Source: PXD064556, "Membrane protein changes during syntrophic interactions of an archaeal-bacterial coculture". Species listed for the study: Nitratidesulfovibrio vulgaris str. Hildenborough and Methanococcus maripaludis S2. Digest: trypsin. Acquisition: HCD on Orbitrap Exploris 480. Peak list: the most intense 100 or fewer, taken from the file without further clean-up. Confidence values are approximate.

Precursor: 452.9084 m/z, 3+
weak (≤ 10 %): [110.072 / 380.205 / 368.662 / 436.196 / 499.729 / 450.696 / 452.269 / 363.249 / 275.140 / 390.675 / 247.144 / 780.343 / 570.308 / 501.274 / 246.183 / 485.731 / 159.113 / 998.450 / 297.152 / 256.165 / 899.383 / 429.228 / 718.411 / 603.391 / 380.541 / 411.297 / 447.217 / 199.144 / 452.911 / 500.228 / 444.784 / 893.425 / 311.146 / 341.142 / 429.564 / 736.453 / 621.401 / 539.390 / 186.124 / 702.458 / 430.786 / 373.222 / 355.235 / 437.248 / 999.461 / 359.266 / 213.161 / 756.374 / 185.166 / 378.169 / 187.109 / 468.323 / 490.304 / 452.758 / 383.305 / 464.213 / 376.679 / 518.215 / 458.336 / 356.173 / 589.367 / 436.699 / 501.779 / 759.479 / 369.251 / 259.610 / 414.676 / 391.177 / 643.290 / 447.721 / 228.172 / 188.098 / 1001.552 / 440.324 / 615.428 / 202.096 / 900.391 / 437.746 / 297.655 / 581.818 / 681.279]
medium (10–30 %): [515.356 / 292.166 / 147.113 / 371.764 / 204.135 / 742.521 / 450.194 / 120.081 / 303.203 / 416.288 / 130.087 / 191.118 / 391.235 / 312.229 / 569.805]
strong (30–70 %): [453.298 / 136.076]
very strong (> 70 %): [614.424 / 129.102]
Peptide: AFHGAHDYVLVK
Match confidence: 0.99
Other candidates: none
PTMs: none | Molecular formula: C64H93N17O16 | Monoisotopic mass: 1355.6986 Da | Explained intensity: 42% | Bond coverage: 10 of 11 | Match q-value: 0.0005 | Species: Methanococcus maripaludis | Residues the ladder does not order: G4-A5
Ions assigned: [(110.072, "imm(H)"), (120.081, "imm(F)"), (129.102, "y1-H2O"), (130.087, "y1-NH3"), (136.076, "imm(Y)"), (147.113, "y1"), (191.118, "a2"), (228.172, "y2-H2O"), (246.183, "y2"), (311.146, "b6(2+)"), (312.229, "int. VLV"), (356.173, "b3"), (359.266, "y3"), (368.662, "b7(2+)"), (378.169, "int. DYV"), (380.205, "y10(3+)"), (380.541, "y10(3+)+i"), (429.228, "y11(3+)"), (429.564, "y11(3+)+i"), (437.248, "y7(2+)"), (437.746, "y7(2+)+i"), (440.324, "y4-H2O"), (450.194, "b8(2+)"), (450.696, "b8(2+)+i"), (452.911, "parent(3+)"), (458.336, "y4"), (499.729, "b9(2+)"), (500.228, "b9(2+)+i"), (501.274, "y9(2+)"), (501.779, "y9(2+)+i"), (569.805, "y10(2+)"), (570.308, "y10(2+)+i"), (621.401, "y5"), (718.411, "y6-H2O"), (899.383, "b8"), (900.391, "b8+i"), (998.450, "b9"), (999.461, "b9+i"), (1001.552, "y9")]